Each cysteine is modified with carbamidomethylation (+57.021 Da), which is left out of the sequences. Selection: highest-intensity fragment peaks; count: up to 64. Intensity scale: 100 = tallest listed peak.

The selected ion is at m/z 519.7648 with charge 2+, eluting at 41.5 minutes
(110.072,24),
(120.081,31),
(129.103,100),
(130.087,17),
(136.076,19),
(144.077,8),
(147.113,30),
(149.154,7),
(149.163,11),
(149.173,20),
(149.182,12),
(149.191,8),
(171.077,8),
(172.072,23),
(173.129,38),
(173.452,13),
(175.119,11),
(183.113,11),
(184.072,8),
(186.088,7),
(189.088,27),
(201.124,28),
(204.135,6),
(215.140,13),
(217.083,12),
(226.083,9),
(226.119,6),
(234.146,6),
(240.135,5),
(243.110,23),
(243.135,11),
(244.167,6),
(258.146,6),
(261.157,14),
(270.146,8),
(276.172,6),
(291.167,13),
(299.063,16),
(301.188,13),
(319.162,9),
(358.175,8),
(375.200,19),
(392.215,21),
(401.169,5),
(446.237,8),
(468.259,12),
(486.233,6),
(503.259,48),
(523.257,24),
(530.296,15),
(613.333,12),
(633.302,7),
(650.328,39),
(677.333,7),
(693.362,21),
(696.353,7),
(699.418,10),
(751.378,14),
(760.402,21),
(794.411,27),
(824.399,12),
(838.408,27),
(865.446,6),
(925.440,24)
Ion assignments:
120.081: imm F
129.103: y(1)-H2O
130.087: y(1)-NH3
147.113: y(1)
173.129: a(2)
183.113: b(2)-H2O
201.124: b(2)
243.110: internal GAN
261.157: y(2)
270.146: b(3)-H2O
358.175: y(3)-NH3
375.200: y(3)
446.237: y(4)
486.233: y(5)-NH3
503.259: y(5)
633.302: y(6)-NH3
650.328: y(6)
751.378: y(7)
838.408: y(8)
925.440: y(9)
Plausible peptides:
1. LSSTFGANNK (very strong)
Modifications: none
Elemental formula: C44H71N13O16
Share of listed intensity explained: 48%
Cleavages seen: 9 of 9
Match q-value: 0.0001
Species: Fusobacterium nucleatum
Observed mass: 1037.515 Da

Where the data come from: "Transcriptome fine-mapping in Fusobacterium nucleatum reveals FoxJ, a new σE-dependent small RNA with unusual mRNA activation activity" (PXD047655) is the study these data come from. The sample is from Fusobacterium nucleatum subsp. nucleatum ATCC 23726. Experimental condition: strain: ATCC 23726; material: cells; genome: NZ_CP028109.1. The protease used was trypsin. Which instrument and fragmentation? Orbitrap Fusion and HCD.